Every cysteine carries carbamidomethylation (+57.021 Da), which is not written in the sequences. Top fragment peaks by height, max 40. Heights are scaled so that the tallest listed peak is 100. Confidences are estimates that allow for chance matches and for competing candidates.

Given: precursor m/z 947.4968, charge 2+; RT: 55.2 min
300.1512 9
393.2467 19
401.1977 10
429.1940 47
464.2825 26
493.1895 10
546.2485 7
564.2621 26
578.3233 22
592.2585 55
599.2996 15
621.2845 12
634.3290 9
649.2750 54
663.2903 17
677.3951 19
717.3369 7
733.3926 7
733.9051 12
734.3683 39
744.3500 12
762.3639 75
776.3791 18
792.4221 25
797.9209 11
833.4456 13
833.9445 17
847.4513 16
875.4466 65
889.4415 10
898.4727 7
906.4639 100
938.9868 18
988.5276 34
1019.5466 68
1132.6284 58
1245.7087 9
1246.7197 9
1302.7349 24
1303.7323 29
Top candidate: VEAEYGLLINDVNAFVK
Conf.: 99%
PTMs: none
Molecular formula: C87H136N20O27
Calculated mass: 1892.9884 Da
Matched intensity: 91%
Backbone bonds with an ion: 13 of 16
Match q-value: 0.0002
Protein match: Major capsid protein (14, Q9B0A7)
Measured neutral mass: 1892.979 Da
Residues whose order the peaks leave open: V1-E2, F15-K17
Peak labels:
y8	906.4639
b7	762.3639
y9	1019.5466
b8	875.4466
y10	1132.6284
b5	592.2585
b6	649.2750
b4	429.1940
a7	734.3683
b9	988.5276
y12 isotope	1303.7323
a5	564.2621
y4	464.2825
y7	792.4221
y12	1302.7349
y5	578.3233
y6	677.3951
y3	393.2467
prec-17^2+	938.9868
y15^2+ isotope	833.9445
a8	847.4513
y15^2+	833.4456
a6	621.2845
b7-18	744.3500
y14^2+	797.9209
y8-17	889.4415
a4	401.1977
int EAEY	493.1895
b3	300.1512
y11	1245.7087
y11 isotope	1246.7197
y13^2+	733.3926

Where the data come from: Material from Mycobacterium phage Bxb1 was analysed. Experimental condition: material: purified phage particles; extract: SDS lysate, S-trap tryptic digest. Digestion of the proteins employed trypsin. Acquisition was done on timsTOF Pro 2.